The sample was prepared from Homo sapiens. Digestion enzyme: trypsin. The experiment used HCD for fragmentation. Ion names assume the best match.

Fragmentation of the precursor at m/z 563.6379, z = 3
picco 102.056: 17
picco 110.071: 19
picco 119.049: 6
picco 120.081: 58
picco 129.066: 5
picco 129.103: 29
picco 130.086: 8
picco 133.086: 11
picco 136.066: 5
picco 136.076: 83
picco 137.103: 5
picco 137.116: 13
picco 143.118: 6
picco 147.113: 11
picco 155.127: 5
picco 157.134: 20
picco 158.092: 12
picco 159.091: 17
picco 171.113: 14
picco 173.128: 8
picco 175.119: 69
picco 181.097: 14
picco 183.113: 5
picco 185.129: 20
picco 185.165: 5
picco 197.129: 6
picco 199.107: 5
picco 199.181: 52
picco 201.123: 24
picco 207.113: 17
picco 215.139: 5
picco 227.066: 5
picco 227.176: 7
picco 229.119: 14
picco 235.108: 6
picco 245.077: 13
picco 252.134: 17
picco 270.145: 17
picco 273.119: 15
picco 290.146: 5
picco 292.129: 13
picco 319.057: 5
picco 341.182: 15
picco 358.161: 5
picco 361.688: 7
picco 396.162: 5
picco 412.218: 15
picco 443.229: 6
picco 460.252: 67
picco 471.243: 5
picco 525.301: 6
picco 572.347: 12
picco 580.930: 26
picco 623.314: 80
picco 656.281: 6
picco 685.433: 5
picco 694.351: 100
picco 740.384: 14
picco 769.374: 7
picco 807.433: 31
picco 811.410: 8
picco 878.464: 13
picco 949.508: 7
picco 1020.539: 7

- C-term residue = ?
  R (arginine).

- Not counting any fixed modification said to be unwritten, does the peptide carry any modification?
  Yes, specifically deamidation on N3.

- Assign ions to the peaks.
  y1 (175.119) | y2 (290.146) | y4 (460.252) | y5 (623.314) | y6 (694.351) | y7 (807.433) | y8 (878.464) | y9 (949.508) | y10 (1020.539) | b2 (227.176) | b4 (471.243) | b7 (740.384) | b8 (811.410) | y1-NH3 (158.092) | y2-NH3 (273.119) | y4-NH3 (443.229) | a2 (199.181) | int GL-CO (143.118) | int AI-CO (157.134) | int GL (171.113) | int PT-H2O (181.097) | int AI (185.129) | int PT (199.107) | int IN[Deamidated]-CO (201.123) | int AY-CO (207.113) | int N[Deamidated]E-H2O (227.066) | int IN[Deamidated] (229.119) | int AY (235.108) | int N[Deamidated]E (245.077) | int PTA-H2O (252.134) | int PTA (270.145) | int AYG (292.129) | int PTAA (341.182) | int IN[Deamidated]E (358.161) | int PTAAA (412.218) | int PTAAAI (525.301) | Imm-E (102.056) | Imm-Y (136.076)

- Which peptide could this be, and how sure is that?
  - IIN[Deamidated]EPTAAAIAYGLDR	0.99